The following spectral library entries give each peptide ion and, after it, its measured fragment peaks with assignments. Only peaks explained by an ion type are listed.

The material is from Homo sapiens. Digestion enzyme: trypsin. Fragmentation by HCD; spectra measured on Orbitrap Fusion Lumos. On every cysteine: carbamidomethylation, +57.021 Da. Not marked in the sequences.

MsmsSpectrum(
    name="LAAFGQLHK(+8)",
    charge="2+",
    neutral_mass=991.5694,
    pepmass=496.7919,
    peaks={110.071: (24, "imm. H"), 120.080: (30, "imm. F"), 137.116: (25, "y1-H2O"), 155.126: (17, "y1"), 157.133: (64, "a2"), 185.127: (82, "b2"), 256.165: (20, "b3"), 274.175: (10, "y2-H2O"), 292.186: (23, "y2"), 369.213: (24, "y6 2+"), 404.731: (26, "y7 2+"), 440.249: (17, "y8 2+"), 590.350: (57, "y5"), 737.419: (50, "y6"), 808.456: (100, "y7"), 879.492: (50, "y8")}
)
Confidence: 0.99